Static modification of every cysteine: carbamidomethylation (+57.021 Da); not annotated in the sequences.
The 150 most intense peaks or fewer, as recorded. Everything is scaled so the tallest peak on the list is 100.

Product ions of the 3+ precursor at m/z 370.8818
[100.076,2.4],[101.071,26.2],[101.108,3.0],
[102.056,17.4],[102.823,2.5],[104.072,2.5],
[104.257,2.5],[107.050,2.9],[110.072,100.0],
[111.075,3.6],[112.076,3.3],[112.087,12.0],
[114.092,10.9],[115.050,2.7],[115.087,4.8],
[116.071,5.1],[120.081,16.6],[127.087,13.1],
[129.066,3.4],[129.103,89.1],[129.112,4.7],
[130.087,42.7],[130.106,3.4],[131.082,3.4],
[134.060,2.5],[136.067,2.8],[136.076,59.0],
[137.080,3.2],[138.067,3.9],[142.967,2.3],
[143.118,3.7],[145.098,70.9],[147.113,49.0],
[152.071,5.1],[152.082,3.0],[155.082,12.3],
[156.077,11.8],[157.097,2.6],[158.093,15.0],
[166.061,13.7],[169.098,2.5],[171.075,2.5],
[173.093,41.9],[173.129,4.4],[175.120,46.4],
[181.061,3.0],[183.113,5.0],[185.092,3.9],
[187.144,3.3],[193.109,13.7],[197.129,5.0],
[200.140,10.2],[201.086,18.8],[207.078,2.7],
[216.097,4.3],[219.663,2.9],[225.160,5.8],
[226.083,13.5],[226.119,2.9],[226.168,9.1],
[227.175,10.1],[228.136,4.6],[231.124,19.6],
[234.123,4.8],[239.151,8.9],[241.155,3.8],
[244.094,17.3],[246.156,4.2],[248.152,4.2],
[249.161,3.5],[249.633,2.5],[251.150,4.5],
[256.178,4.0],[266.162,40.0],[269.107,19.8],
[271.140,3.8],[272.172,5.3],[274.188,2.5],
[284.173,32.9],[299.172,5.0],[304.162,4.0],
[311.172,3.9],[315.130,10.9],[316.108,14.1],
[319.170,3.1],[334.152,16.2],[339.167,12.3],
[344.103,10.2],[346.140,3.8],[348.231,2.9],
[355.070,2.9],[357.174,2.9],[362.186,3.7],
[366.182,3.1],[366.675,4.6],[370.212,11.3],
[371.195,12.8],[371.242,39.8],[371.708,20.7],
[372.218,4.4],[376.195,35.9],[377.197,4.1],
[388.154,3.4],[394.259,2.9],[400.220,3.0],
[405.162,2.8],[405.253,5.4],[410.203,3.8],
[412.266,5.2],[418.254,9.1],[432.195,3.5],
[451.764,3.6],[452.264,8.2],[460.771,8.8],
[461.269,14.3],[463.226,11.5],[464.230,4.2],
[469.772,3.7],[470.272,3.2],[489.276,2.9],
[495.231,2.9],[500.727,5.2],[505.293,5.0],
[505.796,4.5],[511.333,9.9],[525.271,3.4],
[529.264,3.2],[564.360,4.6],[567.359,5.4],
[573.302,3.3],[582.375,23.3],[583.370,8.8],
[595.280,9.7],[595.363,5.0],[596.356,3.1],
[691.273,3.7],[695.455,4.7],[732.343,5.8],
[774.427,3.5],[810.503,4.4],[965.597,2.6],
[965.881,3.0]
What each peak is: {"101.108": "imm(K)", "102.056": "imm(E)", "110.072": "imm(H)", "111.075": "imm(H) isotope", "129.103": "y1-H2O", "130.087": "y1-NH3", "130.106": "y1-H2O isotope", "145.098": "a2", "147.113": "y1", "155.082": "b2-H2O", "173.093": "b2", "266.162": "y2-H2O", "284.173": "y2", "299.172": "int(NLA)", "315.130": "int(AEN)", "339.167": "int(ENL-H2O)", "348.231": "y6++", "357.174": "int(ENL)", "405.253": "y7++", "412.266": "y3", "460.771": "y8-H2O++", "461.269": "y8-NH3++", "469.772": "y8++", "470.272": "y8++ isotope", "505.293": "y9++", "505.796": "y9++ isotope", "511.333": "y4", "529.264": "b5", "582.375": "y5", "695.455": "y6"}
Suggested sequence: TAENLAVKHK
Confidence: very strong, 99%
Monoisotopic mass: 1109.6193 Da | Precursor error: +3.8 ppm | Protein's organism: Homo sapiens | Neutral mass: 1109.624 Da | Order not fixed by the main ion series: none

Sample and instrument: Biological source: Homo sapiens. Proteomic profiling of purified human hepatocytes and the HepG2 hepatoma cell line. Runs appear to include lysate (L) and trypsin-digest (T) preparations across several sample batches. The sample: method: Q Exactive, LC-MS/MS. Dissociation method: HCD.